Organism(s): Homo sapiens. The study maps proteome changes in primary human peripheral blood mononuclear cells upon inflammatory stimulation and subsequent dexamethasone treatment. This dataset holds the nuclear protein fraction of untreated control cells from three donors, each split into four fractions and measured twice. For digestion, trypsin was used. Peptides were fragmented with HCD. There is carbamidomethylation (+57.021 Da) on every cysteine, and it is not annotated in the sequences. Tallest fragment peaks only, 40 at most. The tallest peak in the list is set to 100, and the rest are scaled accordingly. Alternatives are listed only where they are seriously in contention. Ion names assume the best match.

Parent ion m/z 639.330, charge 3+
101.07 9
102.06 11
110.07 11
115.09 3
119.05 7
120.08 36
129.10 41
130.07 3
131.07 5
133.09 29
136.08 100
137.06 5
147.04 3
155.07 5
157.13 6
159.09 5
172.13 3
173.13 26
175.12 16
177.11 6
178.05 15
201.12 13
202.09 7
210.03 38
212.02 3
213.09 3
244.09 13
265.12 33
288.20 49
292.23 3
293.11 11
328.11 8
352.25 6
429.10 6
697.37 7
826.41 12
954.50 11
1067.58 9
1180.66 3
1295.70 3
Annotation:
* 175.12 = y1 +R
* 288.20 = y2 +L
* 697.37 = y5 +FFD
* 826.41 = y6 +E
* 954.50 = y7 +K
* 1067.58 = y8 +L
* 1180.66 = y9 +I
* 1295.70 = y10 +D
* 293.11 = b2 +YE
* 265.12 = a2
* 173.13 = int(TV-CO)
* 201.12 = int(TV)
* 244.09 = int(QD)
* 101.07 = immonium Q
* 102.06 = immonium E
* 120.08 = immonium F
* 136.08 = immonium Y
Assignment: YETVQDILKEFFDLR
Match probability: 99%
Formula: C89H134N20O27
Taxon: Homo sapiens
Stretches of unproven order: Y1-E2, T3-Q5, F11-D13